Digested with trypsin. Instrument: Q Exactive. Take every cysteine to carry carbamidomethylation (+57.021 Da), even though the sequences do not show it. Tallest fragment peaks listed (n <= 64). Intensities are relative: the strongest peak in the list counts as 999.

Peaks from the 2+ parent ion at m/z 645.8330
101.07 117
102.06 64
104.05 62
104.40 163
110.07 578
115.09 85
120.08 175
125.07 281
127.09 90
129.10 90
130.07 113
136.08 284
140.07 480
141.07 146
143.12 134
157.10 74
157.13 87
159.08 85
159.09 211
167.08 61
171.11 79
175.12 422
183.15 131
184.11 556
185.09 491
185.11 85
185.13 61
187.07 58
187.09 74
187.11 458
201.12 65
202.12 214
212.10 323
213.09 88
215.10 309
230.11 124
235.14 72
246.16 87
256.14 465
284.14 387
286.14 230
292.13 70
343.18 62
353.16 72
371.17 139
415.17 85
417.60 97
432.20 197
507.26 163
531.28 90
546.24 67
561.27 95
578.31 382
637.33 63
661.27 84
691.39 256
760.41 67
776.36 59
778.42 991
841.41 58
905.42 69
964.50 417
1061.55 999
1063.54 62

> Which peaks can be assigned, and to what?
175.12 is y(1)+ +R, 246.16 is y(2)+ +A, 507.26 is y(4)+ +NF, 578.31 is y(5)+ +A, 691.39 is y(6)+ +L, 778.42 is y(7)+ +S, 964.50 is y(8)+ +W, 1061.55 is y(9)+ +P, 531.28 is y(9)++, 230.11 is b(2)+ +QT, 760.41 is y(7)-H2O+, 212.10 is b(2)-H2O+, 213.09 is b(2)-NH3+, 101.07 is a(1)+, 202.12 is a(2)+, 157.13 is internal LA-CO, 185.13 is internal LA, 201.12 is internal SL, 256.14 is internal PW-CO, 284.14 is internal PW, 353.16 is internal PWS-H2O, 371.17 is internal PWS, 120.08 is immonium F, 159.09 is immonium W

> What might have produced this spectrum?
QTPWSLANFAR 0.99